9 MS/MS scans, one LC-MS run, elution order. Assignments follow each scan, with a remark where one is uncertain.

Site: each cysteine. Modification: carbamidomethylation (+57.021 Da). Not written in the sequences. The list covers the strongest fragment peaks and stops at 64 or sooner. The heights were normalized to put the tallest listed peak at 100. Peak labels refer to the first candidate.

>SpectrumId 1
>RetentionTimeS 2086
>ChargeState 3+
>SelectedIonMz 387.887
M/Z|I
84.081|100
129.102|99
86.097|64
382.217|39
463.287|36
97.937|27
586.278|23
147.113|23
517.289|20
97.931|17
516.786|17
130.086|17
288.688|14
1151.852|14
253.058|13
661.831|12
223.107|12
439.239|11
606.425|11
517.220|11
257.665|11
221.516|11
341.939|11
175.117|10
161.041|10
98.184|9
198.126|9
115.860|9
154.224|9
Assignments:
m/z 147.113: y1 +K
m/z 463.287: y4 +TSK
m/z 288.688: y5++ +I
m/z 439.239: y8++ +EGD
m/z 517.289: y10++ +GV
m/z 586.278: b6
m/z 129.102: y1-H2O
m/z 130.086: y1-NH3
m/z 382.217: parent-NH3+++
m/z 84.081: immonium K-NH3
m/z 86.097: immonium L/I
Rank 1: KGVEGDITSKK
Assignment confidence: 0.95
Alternatives: nothing close
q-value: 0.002
Precursor neutral mass: 1160.639 Da
Stretches of unproven order: G2-V3, E4-D6, T8-K10

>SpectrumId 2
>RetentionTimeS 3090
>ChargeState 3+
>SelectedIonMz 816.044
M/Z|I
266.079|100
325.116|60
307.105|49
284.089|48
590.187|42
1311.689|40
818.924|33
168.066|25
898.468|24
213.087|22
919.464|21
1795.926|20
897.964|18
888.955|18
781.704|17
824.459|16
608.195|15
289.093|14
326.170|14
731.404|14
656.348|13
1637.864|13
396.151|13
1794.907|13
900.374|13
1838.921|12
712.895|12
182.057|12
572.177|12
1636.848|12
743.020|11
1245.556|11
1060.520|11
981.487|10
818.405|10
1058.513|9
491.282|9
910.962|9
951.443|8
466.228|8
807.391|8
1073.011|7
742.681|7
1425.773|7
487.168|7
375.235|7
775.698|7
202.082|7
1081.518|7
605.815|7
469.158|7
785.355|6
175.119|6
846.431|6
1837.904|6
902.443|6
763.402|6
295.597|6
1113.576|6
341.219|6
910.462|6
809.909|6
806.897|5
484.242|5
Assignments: none
Rank 1: no reliable match
Precursor neutral mass: 2445.110 Da

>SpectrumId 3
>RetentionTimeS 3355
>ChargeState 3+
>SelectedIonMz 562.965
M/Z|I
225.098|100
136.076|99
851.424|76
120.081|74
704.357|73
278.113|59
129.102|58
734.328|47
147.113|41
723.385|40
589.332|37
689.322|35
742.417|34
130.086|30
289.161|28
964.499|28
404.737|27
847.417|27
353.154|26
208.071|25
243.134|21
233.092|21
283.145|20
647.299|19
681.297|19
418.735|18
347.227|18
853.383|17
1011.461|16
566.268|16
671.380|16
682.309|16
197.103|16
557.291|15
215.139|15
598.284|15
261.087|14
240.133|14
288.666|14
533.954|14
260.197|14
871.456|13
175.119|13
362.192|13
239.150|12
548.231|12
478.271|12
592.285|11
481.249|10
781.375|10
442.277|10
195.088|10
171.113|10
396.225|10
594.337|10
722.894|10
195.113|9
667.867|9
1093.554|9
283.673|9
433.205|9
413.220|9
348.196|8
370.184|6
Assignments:
m/z 147.113: y1 +K
m/z 195.113: b2 +PP
m/z 283.673: b5++ +SKR
m/z 348.196: b6++ +E
m/z 129.102: y1-H2O
m/z 130.086: y1-NH3
m/z 557.291: y5-H2O
m/z 1093.554: b10-H2O
Rank 1: PPSKRETTDVDELAK with an M+1 precursor
Assignment confidence: 0.30
Alternatives: none of these (confidence 0.70)
Precursor neutral mass: 1685.873 Da (M+1 peak)

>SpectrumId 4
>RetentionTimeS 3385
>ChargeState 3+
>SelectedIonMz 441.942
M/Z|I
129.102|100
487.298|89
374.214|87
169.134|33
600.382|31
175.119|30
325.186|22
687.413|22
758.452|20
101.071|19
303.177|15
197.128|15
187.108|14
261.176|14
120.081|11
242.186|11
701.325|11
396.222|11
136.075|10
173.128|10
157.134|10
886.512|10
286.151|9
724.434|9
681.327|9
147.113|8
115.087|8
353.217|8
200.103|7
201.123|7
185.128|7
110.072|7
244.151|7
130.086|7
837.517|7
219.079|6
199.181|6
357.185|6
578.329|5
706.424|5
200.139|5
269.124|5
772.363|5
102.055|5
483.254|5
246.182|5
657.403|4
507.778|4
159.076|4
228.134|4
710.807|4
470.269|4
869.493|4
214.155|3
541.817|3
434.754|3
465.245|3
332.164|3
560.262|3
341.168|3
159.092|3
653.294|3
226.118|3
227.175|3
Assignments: none
Rank 1: unidentified
Precursor neutral mass: 1322.804 Da

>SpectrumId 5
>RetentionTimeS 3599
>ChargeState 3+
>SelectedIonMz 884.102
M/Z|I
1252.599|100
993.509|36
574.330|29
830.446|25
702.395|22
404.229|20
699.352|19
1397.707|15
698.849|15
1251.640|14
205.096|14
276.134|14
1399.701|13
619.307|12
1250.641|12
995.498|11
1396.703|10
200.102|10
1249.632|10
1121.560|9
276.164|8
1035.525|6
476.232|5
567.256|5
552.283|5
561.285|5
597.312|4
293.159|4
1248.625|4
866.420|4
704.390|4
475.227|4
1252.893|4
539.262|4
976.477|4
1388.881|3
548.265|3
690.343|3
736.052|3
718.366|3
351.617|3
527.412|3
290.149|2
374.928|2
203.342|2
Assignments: none
Rank 1: no confident match
Precursor neutral mass: 2649.284 Da

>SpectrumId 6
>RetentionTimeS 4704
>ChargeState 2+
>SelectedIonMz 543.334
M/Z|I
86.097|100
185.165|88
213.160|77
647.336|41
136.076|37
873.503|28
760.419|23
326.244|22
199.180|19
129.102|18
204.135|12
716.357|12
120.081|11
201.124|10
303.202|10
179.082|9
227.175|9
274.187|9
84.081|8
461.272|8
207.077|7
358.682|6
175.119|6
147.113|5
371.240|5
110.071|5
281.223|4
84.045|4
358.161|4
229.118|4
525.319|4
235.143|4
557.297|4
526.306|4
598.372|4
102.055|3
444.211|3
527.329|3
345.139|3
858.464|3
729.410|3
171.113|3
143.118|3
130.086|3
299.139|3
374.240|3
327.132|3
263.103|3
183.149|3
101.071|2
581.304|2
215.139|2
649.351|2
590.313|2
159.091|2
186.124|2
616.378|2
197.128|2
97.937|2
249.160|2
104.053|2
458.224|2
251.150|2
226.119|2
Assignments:
m/z 147.113: y1 +K
m/z 204.135: y2 +G
m/z 303.202: y3 +V
m/z 374.240: y4 +A
m/z 461.272: y5 +S
m/z 590.313: y6 +E
m/z 647.336: y7 +G
m/z 760.419: y8 +L
m/z 873.503: y9 +L
m/z 213.160: b2 +LV
m/z 326.244: b3 +L
m/z 129.102: y1-H2O
m/z 130.086: y1-NH3
m/z 186.124: y2-H2O
m/z 185.165: a2
m/z 143.118: internal LG-CO
m/z 171.113: internal LG
m/z 199.180: internal LL-CO
m/z 227.175: internal LL
m/z 345.139: internal GESA
m/z 84.045: immonium E-H2O
m/z 84.081: immonium K-NH3
m/z 86.097: immonium L/I
m/z 102.055: immonium E
Rank 1: LVLLGESAVGK
Assignment confidence: 0.99
Alternatives: nothing close
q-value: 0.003
Precursor neutral mass: 1084.653 Da
Stretches of unproven order: L1-V2
Probable co-eluting peptide: DIEMAGVPVR, charge 2, m/z 543.78; its peaks: y1 175.119, b2 229.118, y2 274.187, b3 358.161, y3 371.240, y5 527.329, y7 729.410

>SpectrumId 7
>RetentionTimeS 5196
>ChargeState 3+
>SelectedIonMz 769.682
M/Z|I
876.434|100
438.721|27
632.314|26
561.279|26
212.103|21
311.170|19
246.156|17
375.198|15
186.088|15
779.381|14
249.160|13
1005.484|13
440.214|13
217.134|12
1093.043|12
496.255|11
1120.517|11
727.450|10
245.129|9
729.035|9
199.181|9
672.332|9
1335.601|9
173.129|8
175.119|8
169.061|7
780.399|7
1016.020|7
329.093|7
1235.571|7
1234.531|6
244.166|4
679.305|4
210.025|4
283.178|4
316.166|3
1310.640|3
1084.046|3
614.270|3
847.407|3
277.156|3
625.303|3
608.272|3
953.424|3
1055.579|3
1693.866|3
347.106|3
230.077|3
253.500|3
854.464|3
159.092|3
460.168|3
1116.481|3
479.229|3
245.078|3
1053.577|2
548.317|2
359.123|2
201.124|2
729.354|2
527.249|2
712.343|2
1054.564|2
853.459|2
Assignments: none
Rank 1: no reliable match
Precursor neutral mass: 2306.024 Da

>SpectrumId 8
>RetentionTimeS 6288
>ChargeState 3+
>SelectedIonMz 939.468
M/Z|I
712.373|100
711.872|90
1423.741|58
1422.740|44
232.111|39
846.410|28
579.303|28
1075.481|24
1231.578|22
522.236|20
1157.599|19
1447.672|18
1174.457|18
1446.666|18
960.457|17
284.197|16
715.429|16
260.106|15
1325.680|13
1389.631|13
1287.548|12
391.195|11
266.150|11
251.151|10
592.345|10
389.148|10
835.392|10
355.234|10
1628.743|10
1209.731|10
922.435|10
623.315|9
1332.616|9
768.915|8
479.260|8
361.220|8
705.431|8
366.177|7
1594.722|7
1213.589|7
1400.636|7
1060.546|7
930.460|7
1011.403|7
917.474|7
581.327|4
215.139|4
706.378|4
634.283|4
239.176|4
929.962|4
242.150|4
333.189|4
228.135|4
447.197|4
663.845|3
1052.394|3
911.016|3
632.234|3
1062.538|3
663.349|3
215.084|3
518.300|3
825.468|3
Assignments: none
Rank 1: no peptide assigned
Precursor neutral mass: 2815.382 Da

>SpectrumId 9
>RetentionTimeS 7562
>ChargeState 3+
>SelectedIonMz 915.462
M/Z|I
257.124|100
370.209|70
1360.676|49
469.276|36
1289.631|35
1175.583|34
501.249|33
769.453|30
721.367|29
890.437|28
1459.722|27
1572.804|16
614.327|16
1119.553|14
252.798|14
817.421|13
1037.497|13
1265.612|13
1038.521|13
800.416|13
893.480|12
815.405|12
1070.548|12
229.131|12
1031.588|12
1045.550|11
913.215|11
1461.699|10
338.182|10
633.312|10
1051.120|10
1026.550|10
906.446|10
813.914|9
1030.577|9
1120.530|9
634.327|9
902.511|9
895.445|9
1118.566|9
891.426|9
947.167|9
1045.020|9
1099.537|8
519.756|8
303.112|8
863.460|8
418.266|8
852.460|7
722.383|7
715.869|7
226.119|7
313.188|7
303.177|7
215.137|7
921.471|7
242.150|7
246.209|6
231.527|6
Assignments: none
Rank 1: none found
Precursor neutral mass: 2743.364 Da

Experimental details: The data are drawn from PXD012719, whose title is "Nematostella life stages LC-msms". In terms of species, the sample is from Nematostella vectensis. The protease used was trypsin. MS/MS on Q Exactive, fragmentation by HCD.